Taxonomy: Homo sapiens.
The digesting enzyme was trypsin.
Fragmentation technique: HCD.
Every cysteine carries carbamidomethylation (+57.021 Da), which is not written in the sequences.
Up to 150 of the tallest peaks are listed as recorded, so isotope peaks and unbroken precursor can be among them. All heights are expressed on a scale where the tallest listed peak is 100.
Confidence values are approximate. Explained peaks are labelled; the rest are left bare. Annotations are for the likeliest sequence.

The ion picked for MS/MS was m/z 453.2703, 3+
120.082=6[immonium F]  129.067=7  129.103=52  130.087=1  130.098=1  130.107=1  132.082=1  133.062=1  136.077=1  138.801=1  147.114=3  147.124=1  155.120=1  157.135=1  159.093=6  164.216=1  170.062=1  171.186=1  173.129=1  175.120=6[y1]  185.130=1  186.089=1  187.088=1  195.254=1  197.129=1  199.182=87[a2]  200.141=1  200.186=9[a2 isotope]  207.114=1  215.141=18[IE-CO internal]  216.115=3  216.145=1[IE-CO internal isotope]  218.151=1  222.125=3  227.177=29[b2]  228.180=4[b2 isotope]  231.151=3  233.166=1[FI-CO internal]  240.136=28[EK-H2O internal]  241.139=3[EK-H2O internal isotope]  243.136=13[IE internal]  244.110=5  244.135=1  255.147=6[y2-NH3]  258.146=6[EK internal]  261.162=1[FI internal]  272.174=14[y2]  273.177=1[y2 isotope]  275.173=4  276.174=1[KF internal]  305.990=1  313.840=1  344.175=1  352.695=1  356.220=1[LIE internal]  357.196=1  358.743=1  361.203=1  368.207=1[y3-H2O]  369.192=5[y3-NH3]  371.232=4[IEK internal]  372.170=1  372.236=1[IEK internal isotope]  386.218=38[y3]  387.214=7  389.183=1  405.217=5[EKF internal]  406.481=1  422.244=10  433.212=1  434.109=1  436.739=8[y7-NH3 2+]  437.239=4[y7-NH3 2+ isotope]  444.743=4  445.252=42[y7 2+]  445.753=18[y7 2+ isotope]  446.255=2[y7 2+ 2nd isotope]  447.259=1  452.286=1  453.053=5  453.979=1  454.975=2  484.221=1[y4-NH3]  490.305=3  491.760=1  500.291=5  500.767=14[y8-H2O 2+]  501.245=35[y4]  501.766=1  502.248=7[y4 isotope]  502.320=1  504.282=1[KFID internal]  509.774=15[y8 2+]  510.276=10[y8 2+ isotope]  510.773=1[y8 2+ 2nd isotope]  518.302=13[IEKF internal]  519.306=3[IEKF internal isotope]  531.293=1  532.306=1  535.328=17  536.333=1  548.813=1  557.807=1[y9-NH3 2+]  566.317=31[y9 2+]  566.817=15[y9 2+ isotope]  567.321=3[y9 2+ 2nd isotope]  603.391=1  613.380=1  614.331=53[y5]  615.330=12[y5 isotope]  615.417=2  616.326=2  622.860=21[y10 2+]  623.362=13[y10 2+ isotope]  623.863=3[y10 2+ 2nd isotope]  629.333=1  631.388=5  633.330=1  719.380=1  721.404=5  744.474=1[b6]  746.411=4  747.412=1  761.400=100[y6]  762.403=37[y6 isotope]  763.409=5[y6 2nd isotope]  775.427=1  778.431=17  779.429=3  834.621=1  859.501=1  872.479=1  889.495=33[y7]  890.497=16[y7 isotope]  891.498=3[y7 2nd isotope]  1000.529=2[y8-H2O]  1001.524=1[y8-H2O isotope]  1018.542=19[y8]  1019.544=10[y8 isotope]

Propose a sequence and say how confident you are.
LLIEKFIDNPR
Probability: 99%

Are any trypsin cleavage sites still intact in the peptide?
The count is 1, after K5.